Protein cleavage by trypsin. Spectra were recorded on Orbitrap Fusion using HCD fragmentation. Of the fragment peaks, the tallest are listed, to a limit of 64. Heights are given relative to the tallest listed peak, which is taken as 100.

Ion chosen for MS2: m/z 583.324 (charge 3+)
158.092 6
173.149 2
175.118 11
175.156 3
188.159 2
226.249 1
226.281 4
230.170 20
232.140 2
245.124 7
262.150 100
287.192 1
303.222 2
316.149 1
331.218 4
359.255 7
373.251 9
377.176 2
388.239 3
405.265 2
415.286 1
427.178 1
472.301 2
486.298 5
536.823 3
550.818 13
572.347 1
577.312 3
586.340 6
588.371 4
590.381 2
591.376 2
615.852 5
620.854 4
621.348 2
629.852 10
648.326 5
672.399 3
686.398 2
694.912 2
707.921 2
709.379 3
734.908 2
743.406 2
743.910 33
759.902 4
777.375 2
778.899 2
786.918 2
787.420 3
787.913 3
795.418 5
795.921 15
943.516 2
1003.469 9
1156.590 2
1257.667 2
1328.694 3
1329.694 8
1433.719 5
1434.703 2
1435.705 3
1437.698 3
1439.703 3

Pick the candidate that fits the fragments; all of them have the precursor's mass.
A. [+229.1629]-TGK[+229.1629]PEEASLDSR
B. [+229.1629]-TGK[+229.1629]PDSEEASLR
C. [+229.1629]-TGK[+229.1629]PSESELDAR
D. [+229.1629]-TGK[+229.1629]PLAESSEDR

Answer: A

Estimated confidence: high, 99%
Ion assignments:
y2	262.150
b10++	743.910
cleaved tag	230.170
b6++	550.818
y1	175.118
b8++	629.852
b3++	373.251
y9	1003.469
y2-NH3	245.124
b7++	586.340
y1-NH3	158.092
b5++	486.298
y6	648.326
b1	331.218
b8-H2O++	620.854
precursor-H2O+++	577.312
y11++	709.379
b11++	787.420
b2	388.239
y7	777.375
b10-H2O++	734.908
b8-NH3++	621.348
b9++	686.398
a1	303.222
y3	377.176
internal GK[+229.1629]	415.286
internal PEEA	427.178
internal SLD	316.149